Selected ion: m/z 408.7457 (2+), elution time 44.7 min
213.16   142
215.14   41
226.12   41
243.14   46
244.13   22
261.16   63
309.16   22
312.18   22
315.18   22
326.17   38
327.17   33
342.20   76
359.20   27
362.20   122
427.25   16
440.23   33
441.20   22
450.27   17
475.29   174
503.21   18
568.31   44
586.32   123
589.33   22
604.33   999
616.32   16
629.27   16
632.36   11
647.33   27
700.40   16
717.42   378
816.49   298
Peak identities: 261.16 -> y2 +NK, 362.20 -> y3 +T, 475.29 -> y4 +L, 604.33 -> y5 +E, 717.42 -> y6 +L, 213.16 -> b2 +VL, 342.20 -> b3 +E, 244.13 -> y2-NH3, 586.32 -> y5-H2O, 700.40 -> y6-NH3, 816.49 -> prec, 243.14 -> internal LE
Proposed sequence: VLELTNK, 0.99
Modifications: none
Chemical formula: C36H65N9O12
Theoretical neutral mass: 815.4753 Da
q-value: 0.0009
Observed mass: 815.477 Da

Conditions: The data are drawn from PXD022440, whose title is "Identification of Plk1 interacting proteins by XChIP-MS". The material is from Xenopus laevis. The sample: material: chromatin immunoprecipitate from sperm nuclei replicated in egg extract; extract: formaldehyde cross-linked chromatin immunoprecipitation, in-gel tryptic digest. Proteins were digested with trypsin. Instrument of acquisition: TripleTOF 4600.